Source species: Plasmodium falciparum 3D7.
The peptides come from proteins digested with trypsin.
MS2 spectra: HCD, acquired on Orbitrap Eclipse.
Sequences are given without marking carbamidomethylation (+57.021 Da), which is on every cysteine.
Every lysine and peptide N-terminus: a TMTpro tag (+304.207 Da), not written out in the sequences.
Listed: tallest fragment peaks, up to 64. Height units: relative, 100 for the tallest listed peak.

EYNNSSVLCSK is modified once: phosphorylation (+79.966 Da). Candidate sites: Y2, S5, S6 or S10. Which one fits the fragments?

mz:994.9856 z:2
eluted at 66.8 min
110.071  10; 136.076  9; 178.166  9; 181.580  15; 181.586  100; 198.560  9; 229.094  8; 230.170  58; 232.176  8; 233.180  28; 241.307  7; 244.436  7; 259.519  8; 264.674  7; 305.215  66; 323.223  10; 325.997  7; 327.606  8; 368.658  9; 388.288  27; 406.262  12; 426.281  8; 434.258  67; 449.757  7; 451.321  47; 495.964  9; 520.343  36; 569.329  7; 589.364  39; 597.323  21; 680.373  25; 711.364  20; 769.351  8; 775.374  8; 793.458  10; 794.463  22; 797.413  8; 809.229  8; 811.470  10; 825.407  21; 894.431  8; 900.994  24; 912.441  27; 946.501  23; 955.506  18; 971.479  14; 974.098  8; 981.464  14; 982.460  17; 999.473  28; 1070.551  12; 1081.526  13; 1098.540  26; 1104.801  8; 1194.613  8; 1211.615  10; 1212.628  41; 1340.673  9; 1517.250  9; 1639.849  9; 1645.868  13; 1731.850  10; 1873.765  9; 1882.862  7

On the basis of b6 at 999.473, b7 at 1098.540 and b8 at 1211.615, the site that fits is S10, not S6. Looking at b5 at 912.441, b6 at 999.473 and b7 at 1098.540, the match is with S10, not with S5. A fit to b5 at 912.441, b6 at 999.473 and b7 at 1098.540 is obtained with S10 and not with Y2. Result: site S10, EYNNSSVLCS(+79.97)K.

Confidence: confident
Annotation: 136.08 (Y immonium), 305.22 (intact tag), 406.26 (a1), 434.26 (b1), 451.32 (y1), 520.34 (y2-H3PO4), 569.33 (a2), 597.32 (b2), 680.37 (y3-H3PO4), 711.36 (b3), 769.35 (y10-H2O^2+), 793.46 (y4-H3PO4), 797.41 (a4), 825.41 (b4), 894.43 (b5-H2O), 912.44 (b5), 971.48 (a6), 981.46 (b6-H2O), 982.46 (b6-H2O iso1), 999.47 (b6), 1070.55 (a7), 1098.54 (b7), 1211.62 (b8)